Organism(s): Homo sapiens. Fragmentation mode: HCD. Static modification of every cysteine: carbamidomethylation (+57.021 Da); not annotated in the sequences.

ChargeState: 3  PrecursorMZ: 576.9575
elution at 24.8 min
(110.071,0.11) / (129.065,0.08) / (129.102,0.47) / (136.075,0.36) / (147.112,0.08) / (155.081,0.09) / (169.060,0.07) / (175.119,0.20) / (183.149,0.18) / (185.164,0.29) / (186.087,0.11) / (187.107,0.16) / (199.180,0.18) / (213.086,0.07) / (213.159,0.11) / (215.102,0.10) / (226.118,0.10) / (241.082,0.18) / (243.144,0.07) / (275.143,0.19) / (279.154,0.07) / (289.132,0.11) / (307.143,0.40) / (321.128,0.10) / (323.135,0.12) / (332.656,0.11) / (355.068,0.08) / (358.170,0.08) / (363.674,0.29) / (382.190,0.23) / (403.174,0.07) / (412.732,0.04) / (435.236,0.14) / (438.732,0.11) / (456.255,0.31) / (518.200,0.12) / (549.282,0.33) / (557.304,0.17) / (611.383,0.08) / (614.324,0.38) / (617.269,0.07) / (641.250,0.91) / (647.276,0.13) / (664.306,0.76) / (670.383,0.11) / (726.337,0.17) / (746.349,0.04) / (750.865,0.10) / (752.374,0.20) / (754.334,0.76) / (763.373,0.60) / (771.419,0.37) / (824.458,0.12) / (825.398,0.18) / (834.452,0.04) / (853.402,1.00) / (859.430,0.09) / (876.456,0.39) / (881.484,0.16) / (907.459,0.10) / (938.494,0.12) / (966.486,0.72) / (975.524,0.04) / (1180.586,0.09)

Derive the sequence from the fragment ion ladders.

The 3+ precursor ion, m/z 576.9575, has neutral mass 1727.851 Da.

Reading from the C-terminal end, the y series starts at water plus a proton (19.018):
y1 147.112: +128.094 = K
y2 307.143: +160.031 = C(+57.02)
y3 435.236: +128.093 = K
y4 549.282: +114.046 = N
y5 664.306: +115.024 = D
y6 763.373: +99.067 = V
y7 876.456: +113.083 = L/I
y8 975.524: +99.068 = V
Beyond the last y ion, up to the whole peptide (MH+): 753.33 = a gap that this step does not resolve

We read the b series from the N-terminus, starting from a proton (1.007):
b(n) 241.082: +240.075 = a gap that this step does not resolve
b(n) 641.250: +400.168 = a gap that this step does not resolve
b(n) 754.334: +113.084 = L/I
b(n) 853.402: +99.068 = V
b(n) 966.486: +113.084 = L/I
b(n) 1180.586: +214.100 = possibly D + V (order not shown)

These singly charged ions give only part of the sequence: [240.075][400.168]LVLVDNKCK. I and L are not distinguished.

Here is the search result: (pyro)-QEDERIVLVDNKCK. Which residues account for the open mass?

- (pyro)-QE: calculated 240.075, observed 240.075
- DER: calculated 400.171, observed 400.168
Whole peptide: calculated 1727.851 Da, measured 1727.851.

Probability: 99%
Peaks accounted for:
  129.10 y1-H2O
  147.11 y1
  185.16 internal IV-CO
  187.11 internal VD-CO
  213.09 a2
  213.16 internal IV
  215.10 internal VD
  241.08 b2
  243.14 internal NK
  275.14 y4++
  289.13 y2-H2O
  307.14 y2
  321.13 b5++
  332.66 y5++
  358.17 internal DNK
  382.19 y6++
  403.17 internal NKC
  435.24 y3
  438.73 y7++
  518.20 internal DNKC
  549.28 y4
  641.25 b5
  647.28 y5-NH3
  664.31 y5
  726.34 a6
  746.35 y6-NH3
  754.33 b6
  763.37 y6
  853.40 b7
  859.43 y7-NH3
  876.46 y7
  938.49 a8
  966.49 b8
  975.52 y8
  1180.59 b10